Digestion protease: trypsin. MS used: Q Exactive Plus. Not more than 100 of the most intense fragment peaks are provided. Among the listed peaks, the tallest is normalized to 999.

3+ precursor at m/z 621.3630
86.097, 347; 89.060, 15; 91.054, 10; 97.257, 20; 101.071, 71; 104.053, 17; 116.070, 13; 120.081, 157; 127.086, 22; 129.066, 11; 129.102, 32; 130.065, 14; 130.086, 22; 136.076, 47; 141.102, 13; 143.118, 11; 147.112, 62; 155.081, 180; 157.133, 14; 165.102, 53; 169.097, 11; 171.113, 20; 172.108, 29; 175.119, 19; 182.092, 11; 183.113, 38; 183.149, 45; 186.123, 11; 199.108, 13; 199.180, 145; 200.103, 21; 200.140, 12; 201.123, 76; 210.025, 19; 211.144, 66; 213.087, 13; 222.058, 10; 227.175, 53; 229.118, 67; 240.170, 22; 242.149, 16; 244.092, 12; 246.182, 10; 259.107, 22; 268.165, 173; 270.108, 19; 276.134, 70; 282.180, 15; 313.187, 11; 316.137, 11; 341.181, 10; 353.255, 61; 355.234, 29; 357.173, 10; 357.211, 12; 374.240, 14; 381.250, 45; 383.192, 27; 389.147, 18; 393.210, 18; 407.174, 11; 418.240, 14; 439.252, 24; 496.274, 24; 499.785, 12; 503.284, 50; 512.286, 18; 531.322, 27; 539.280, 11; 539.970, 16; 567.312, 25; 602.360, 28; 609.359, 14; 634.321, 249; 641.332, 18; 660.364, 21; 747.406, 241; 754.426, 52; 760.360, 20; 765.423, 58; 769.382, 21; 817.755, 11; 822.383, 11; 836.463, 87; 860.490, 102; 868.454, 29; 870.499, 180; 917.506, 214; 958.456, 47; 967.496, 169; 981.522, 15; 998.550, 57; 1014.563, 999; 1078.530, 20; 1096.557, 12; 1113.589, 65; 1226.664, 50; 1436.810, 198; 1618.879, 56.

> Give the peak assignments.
{"Imm-L/I": 86.10, "Imm-Q": 101.07, "y1-H2O": 129.10, "y1-NH3": 130.09, "y1": 147.11, "a2": 199.18, "b2": 227.18, "internal APL": 282.18, "internal LQA": 313.19, "b3": 355.23, "internal IDQ": 357.17, "y3": 418.24, "internal PLID": 439.25, "y8 2+": 499.79, "y13 3+": 503.28, "y4": 531.32, "internal PLIDQ": 567.31, "y5": 660.36, "y13 2+": 754.43, "y7": 870.50, "y9-NH3": 1096.56, "y9": 1113.59, "y10": 1226.66, "y12": 1436.81, "y14-NH3": 1618.88}

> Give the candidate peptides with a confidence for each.
  LLQAPLIDQPLELRDK (0.99)